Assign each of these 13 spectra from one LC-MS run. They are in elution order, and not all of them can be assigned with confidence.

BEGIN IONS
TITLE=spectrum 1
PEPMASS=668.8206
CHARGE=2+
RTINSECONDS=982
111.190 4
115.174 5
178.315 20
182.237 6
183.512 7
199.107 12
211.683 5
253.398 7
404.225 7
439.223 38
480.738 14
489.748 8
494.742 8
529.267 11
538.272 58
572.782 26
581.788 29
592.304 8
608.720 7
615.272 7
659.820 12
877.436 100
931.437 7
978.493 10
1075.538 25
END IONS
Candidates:
1. SSSPTPSTSTAGTR (prob. 90%)
Annotation:
199.107  int(PT)
404.225  y4
439.223  y9^2+
480.738  y10-18^2+
489.748  y10^2+
529.267  y11-18^2+
538.272  y11^2+
572.782  y12-18^2+
581.788  y12^2+
592.304  y6
659.820  precursor-18^2+
877.436  y9
978.493  y10
1075.538  y11

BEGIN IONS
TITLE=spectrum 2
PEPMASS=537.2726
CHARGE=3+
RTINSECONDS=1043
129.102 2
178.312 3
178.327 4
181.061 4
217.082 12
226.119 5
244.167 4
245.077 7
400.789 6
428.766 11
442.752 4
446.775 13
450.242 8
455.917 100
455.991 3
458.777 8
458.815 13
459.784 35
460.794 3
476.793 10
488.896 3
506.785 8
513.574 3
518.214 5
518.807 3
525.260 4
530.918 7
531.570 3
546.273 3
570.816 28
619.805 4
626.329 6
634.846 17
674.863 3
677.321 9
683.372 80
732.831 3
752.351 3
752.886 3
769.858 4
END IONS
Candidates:
1. DEPQQQQARPSVAR (prob. 90%)
Annotation:
217.082  a2
245.077  b2
442.752  y8^2+
455.917  y12^3+
506.785  y9^2+
570.816  y10^2+
626.329  y11-17^2+
634.846  y11^2+
674.863  y12-17^2+
683.372  y12^2+

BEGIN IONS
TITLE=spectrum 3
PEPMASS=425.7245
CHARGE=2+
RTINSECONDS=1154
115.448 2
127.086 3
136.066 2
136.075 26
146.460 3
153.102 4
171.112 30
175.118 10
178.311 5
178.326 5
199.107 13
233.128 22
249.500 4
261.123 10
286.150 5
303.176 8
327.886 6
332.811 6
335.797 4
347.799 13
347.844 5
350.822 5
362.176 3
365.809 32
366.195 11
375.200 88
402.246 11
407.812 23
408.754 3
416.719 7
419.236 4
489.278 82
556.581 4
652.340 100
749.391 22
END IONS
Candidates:
1. TPYSVQR (prob. 95%)
Annotation:
136.075  imm Y
171.112  a2
175.118  y1
199.107  b2
233.128  int(PY-28)
261.123  int(PY)
286.150  y2-17
303.176  y2
362.176  b3
366.195  y6-18^2+
375.200  y6^2+
402.246  y3
416.719  precursor-18^2+
489.278  y4
652.340  y5
749.391  y6

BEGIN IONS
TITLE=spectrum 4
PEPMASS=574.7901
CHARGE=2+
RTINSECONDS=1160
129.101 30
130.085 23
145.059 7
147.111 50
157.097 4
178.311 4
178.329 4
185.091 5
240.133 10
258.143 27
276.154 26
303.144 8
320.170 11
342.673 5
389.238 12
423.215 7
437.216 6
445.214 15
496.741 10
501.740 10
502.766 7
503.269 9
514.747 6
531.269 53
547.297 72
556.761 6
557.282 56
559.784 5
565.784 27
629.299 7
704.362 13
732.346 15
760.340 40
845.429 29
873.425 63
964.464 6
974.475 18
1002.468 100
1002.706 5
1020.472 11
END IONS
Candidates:
1. SGSGRPSMLEK (prob. 98%)
Annotation:
129.101  y1-18
130.085  y1-17
145.059  b2
147.111  y1
157.097  int(PS-28)
185.091  int(PS)
258.143  y2-18
276.154  y2
389.238  y3
437.216  b9^2+
445.214  b5
501.740  b10^2+
502.766  y9^2+
531.269  y10^2+
565.784  precursor-18^2+
629.299  b7
704.362  y6
732.346  a8
760.340  b8
845.429  a9
873.425  b9
974.475  a10
1002.468  b10

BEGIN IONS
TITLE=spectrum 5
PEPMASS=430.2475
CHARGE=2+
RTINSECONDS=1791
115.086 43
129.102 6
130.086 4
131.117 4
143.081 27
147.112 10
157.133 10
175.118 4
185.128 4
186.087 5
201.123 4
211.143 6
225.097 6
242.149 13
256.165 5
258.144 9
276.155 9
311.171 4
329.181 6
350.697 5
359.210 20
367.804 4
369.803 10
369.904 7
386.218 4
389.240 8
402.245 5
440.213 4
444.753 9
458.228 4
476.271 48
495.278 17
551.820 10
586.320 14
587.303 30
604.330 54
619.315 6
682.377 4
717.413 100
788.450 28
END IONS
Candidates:
1. AALQSLEK (prob. 99%)
Annotation:
115.086  a2
129.102  y1-18
130.086  y1-17
143.081  b2
147.112  y1
157.133  int(AL-28)
185.128  int(AL)
201.123  int(SL)
242.149  int(LQ)
256.165  b3
258.144  y2-18
276.155  y2
311.171  int(LQS-18)
329.181  int(LQS)
350.697  y6-17^2+
359.210  y6^2+
386.218  y7-17^2+
389.240  y3
476.271  y4
586.320  y5-18
587.303  y5-17
604.330  y5
717.413  y6
788.450  y7

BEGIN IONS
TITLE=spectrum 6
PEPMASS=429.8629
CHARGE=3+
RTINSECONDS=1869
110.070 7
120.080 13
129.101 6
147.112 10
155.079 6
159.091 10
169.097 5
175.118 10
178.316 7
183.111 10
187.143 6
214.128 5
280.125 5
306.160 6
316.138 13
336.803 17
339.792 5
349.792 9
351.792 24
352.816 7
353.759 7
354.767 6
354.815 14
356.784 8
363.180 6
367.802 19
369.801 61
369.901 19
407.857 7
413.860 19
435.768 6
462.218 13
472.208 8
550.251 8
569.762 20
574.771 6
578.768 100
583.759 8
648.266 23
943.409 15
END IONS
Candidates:
1. MGRPPTGC(nem)GMR (prob. 98%)
Annotation:
175.118  y1
306.160  y2
363.180  y3
472.208  y8^2+
550.251  y9^2+
569.762  y10-18^2+
578.768  y10^2+
943.409  y8

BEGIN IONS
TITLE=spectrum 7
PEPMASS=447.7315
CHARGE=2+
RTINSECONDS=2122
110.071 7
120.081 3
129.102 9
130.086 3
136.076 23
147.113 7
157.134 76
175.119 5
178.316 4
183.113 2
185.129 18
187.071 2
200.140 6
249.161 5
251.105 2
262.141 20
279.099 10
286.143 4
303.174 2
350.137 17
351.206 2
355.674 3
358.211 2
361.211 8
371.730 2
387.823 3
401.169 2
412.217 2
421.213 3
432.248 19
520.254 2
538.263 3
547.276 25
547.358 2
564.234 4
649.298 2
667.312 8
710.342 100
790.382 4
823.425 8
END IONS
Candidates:
1. ALYDAVDK (prob. 99%)
Annotation:
129.102  y1-18
130.086  y1-17
136.076  imm Y
147.113  y1
157.134  a2
185.129  b2
187.071  int(DA)
251.105  int(YD-28)
262.141  y2
279.099  int(YD)
286.143  int(DAV)
350.137  int(YDA)
355.674  y6^2+
361.211  y3
401.169  int(DAVD)
412.217  y7^2+
432.248  y4
547.276  y5
710.342  y6
823.425  y7

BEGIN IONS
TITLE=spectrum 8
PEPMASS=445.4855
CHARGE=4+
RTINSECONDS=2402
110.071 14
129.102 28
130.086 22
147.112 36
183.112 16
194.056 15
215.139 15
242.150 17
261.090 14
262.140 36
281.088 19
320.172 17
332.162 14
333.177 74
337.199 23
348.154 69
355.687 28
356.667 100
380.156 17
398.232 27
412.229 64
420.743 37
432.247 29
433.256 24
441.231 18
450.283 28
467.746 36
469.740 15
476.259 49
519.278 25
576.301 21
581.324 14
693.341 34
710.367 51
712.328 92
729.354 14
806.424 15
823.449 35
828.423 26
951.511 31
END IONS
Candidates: none found

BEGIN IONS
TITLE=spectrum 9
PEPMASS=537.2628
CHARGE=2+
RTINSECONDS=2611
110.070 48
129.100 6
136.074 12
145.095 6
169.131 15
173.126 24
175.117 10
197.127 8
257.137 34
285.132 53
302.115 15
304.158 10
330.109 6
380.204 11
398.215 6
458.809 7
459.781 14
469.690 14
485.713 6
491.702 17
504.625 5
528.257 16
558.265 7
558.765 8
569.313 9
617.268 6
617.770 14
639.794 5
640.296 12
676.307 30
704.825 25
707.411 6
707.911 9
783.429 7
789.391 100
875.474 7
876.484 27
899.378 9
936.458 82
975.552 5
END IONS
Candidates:
1. HFLSSC(nem)VR (prob. 65%)
Annotation:
110.070  imm H
175.117  y1
257.137  a2
285.132  b2
380.204  b3-18
398.215  b3
528.257  precursor-18^2+
676.307  y5
789.391  y6
936.458  y7

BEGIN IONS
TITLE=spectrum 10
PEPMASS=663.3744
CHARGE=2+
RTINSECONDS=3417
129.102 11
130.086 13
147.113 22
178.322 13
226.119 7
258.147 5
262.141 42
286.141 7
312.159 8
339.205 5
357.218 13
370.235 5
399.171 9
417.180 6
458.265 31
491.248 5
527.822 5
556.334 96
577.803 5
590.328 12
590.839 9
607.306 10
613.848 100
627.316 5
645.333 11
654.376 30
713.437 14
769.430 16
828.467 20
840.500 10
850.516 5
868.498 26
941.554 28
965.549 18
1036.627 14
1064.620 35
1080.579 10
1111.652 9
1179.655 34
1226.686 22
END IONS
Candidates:
1. ADVVVGLKPGQDK (prob. 35%)
Annotation:
129.102  y1-18
130.086  y1-17
147.113  y1
258.147  a3
262.141  y2
286.141  b3
590.328  b12^2+
654.376  b7
941.554  y9
1036.627  a11
1064.620  b11
1179.655  b12

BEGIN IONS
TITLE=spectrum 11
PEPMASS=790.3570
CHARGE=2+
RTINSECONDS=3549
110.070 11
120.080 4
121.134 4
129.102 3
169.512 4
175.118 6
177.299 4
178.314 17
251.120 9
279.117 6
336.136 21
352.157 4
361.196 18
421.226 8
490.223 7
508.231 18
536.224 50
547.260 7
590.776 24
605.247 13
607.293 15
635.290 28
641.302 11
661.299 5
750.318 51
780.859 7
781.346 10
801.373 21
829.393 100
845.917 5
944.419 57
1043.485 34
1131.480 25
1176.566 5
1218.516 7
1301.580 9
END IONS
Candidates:
1. MFGLGEGSPVDGNGDK (prob. 90%)
Annotation:
120.080  imm F
129.102  y1-18
251.120  a2
279.117  b2
336.136  b3
490.223  y5
605.247  y6
635.290  b6
781.346  precursor-18^2+
801.373  y8
1131.480  y12
1301.580  y14

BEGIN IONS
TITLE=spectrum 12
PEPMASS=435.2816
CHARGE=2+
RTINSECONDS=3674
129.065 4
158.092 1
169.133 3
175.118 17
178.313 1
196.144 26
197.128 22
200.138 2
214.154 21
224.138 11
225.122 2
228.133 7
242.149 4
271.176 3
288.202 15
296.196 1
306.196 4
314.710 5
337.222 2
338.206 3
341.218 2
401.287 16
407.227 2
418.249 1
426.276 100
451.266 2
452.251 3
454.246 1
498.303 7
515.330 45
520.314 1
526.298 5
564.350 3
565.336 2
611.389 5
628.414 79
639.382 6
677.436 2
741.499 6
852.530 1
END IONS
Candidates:
1. QILNILR (prob. 98%)
Annotation:
158.092  y1-17
175.118  y1
200.138  int(LN-28)
214.154  a2
224.138  b2-18
225.122  b2-17
228.133  int(LN)
242.149  b2
271.176  y2-17
288.202  y2
306.196  y5-17^2+
314.710  y5^2+
337.222  b3-18
338.206  b3-17
341.218  int(ILN)
401.287  y3
426.276  precursor-18^2+
451.266  b4-18
452.251  b4-17
498.303  y4-17
515.330  y4
564.350  b5-18
565.336  b5-17
611.389  y5-17
628.414  y5
677.436  b6-18
741.499  y6

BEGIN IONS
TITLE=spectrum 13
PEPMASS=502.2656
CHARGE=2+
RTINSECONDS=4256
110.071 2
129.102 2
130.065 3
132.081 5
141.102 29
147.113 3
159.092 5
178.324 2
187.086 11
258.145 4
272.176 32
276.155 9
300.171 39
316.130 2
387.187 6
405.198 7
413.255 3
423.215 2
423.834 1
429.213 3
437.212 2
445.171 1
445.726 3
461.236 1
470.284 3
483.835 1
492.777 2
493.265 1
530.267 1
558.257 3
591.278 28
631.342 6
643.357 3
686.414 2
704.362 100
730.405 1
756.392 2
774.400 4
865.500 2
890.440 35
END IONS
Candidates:
1. LWLWEEK (prob. 98%)
Annotation:
129.102  y1-18
147.113  y1
159.092  imm W
258.145  y2-18
272.176  a2
276.155  y2
300.171  b2
316.130  int(WE)
387.187  y3-18
405.198  y3
413.255  b3
429.213  int(LWE)
437.212  y6-17^2+
445.171  int(WEE)
445.726  y6^2+
493.265  precursor-18^2+
558.257  int(LWEE)
591.278  y4
704.362  y5
890.440  y6

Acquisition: Organisms in this study: Yarrowia lipolytica and Rhodotorula toruloides. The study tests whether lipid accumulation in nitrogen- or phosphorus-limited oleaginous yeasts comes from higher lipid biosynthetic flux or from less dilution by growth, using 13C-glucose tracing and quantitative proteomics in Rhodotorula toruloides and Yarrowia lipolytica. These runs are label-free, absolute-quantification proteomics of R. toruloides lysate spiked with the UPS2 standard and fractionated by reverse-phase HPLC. The sample: strain: IFO0880; material: cells; method: label-free data-dependent acquisition, Orbitrap Fusion Lumos. Digest: trypsin. Tandem mass spectra were obtained by HCD.